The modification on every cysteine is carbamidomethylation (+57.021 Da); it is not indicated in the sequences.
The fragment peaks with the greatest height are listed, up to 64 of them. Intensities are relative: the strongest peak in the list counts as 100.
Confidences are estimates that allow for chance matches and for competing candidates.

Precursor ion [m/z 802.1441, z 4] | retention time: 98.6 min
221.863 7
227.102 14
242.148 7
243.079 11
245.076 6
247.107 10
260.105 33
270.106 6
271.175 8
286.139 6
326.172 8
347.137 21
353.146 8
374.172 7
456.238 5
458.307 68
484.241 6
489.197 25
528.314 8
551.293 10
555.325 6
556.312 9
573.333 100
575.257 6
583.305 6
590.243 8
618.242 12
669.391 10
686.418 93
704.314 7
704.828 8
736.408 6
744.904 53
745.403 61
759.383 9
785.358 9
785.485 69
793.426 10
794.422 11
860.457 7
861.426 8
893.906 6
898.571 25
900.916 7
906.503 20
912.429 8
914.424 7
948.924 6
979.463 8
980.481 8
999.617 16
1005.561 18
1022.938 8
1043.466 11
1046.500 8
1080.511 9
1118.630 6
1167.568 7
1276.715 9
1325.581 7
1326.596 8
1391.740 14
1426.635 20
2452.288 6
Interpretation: MQSPAGWREPGQTPEFDEYTIVLN[Deamidated]GLLR, probability 90%
Monoisotopic mass: 3204.5550 Da
Matched intensity: 57%
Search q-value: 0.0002
Taxon: Nitrospira moscoviensis
Residues the ladder does not order: M1-Q2, P4-R8, P10-T13, P14-Y19, G25-R28
Ions assigned:
227.102	internal EP
243.079	b2-NH3
245.076	internal DE
260.105	b2
271.175	y2-NH3
286.139	internal LN[Deamidated]G
347.137	b3
374.172	internal PEF
458.307	y4
489.197	internal PEFD
556.312	y5-NH3
573.333	y5
618.242	internal PEFDE
669.391	y6-NH3
686.418	y6
704.828	b13-H2O++
785.485	y7
898.571	y8
914.424	b8
948.924	b17-H2O++
999.617	y9
1043.466	b9
1426.635	b13

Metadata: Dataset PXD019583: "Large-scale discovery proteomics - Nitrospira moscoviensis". Sample species: Nitrospira moscoviensis. Experimental condition: run type: fraction series; strain: M-1; genome: NZ_CP011801.1; material: cells; medium: NOB mineral salts medium with nitrite; setting: membrane bioreactor, steady state; extract: soluble protein fraction, high pH reversed-phase fractionated; fraction: high pH fraction 6. The proteins were cleaved with trypsin. Instrument used: Q Exactive.